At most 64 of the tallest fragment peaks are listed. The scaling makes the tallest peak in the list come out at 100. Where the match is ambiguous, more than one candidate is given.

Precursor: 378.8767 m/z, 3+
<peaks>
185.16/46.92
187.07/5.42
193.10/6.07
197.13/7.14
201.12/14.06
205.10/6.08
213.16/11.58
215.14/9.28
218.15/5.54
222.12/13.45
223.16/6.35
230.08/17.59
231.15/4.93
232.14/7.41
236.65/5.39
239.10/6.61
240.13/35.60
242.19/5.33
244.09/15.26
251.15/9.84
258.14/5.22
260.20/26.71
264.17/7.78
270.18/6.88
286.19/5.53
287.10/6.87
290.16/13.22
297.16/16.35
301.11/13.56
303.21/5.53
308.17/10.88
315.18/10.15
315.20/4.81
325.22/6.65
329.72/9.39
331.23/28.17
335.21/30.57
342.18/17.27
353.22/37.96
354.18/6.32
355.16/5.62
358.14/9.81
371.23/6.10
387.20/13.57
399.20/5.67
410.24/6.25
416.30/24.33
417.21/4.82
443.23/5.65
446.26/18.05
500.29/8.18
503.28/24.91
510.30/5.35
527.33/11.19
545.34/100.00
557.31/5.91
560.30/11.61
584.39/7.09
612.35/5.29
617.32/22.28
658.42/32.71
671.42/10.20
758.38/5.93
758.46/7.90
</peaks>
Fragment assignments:
* 260.20 = y2 +LK
* 331.23 = y3 +A
* 446.26 = y4 +D
* 503.28 = y5 +G
* 560.30 = y6 +G
* 617.32 = y7 +G
* 258.14 = b2 +EK
* 371.23 = b3 +L
* 242.19 = y2-H2O
* 240.13 = b2-H2O
* 353.22 = b3-H2O
* 500.29 = b4-H2O
* 557.31 = b5-H2O
* 230.08 = GGD internal
* 244.09 = GDA internal
* 287.10 = GGGD internal
* 301.11 = GGDA internal
Match: EKLFGGGDALK
Conf.: 99%
Modifications: none | Monoisotopic mass: 1133.6081 Da | Error: +0.2 ppm | Intensity explained: 33% | Stretches of unproven order: E1-K2, L10-K11

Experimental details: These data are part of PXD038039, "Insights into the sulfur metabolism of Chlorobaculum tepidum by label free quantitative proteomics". The analysed material came from Chlorobaculum tepidum TLS. Conditions of this sample: material: whole cell lysate; time: 40 hours post incubation. The protease used was trypsin. Fragmentation was carried out by HCD.